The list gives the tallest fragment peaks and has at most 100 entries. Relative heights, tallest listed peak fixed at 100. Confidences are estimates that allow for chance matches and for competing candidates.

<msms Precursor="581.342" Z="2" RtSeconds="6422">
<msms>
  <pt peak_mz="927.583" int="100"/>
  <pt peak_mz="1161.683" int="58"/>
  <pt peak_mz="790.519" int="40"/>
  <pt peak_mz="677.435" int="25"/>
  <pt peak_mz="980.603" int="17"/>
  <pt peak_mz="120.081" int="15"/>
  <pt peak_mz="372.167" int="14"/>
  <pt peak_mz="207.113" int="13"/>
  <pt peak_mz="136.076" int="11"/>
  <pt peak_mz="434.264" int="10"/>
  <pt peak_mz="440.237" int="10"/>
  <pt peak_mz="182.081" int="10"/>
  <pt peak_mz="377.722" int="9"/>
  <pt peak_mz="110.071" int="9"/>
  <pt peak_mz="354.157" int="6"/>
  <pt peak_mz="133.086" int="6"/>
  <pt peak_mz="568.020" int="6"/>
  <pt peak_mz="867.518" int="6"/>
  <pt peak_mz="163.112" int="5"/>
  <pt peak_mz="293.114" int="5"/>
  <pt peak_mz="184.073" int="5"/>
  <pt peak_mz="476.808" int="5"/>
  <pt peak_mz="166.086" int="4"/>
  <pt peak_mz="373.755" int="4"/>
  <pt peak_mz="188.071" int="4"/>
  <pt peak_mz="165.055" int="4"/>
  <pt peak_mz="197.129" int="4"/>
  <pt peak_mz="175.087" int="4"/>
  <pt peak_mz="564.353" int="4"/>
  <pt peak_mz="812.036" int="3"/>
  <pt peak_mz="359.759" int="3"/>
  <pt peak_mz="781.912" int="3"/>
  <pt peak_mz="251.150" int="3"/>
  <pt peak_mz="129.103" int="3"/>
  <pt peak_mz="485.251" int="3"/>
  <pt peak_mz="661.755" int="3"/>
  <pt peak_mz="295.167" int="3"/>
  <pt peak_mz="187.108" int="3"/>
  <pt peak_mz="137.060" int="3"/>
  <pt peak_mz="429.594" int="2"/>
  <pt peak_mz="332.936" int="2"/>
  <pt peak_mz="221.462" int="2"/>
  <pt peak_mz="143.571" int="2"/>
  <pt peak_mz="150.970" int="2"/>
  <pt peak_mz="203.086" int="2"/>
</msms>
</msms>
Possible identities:
- SFHLIRLLY | 99%
Theoretical neutral mass: 1160.6706 Da
Intensity explained: 78%
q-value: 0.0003
Peak annotations:
110.071,imm(H)
120.081,imm(F)
136.076,imm(Y)
182.081,y1
207.113,a2
251.150,int HL
295.167,y2
354.157,b3-H2O
372.167,b3
377.722,b6(2+)
434.264,b7(2+)
485.251,b4
564.353,y4
677.435,y5
790.519,y6
867.518,b7
927.583,y7
980.603,b8
1161.683,parent

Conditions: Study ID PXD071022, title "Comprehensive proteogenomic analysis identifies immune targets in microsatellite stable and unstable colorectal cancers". This one is from Homo sapiens. Frozen tumour tissue was homogenised and lysed in CHAPS. MHC I complexes were immunoprecipitated with W6/32, eluted with acid and peptides desalted on C18 stage tips. Runs used a nanoLC Aurora 25 cm C18 column with a 106 min gradient on an Orbitrap Ascend in DDA mode. The sample: material: primary tumor tissue (colon); clinical group: gastrointestinal stromal tumor; extract: HLA class I peptides (W6/32 immunoprecipitation). Digestion: none; peptides measured without protease treatment. Analysis was carried out on Orbitrap Ascend.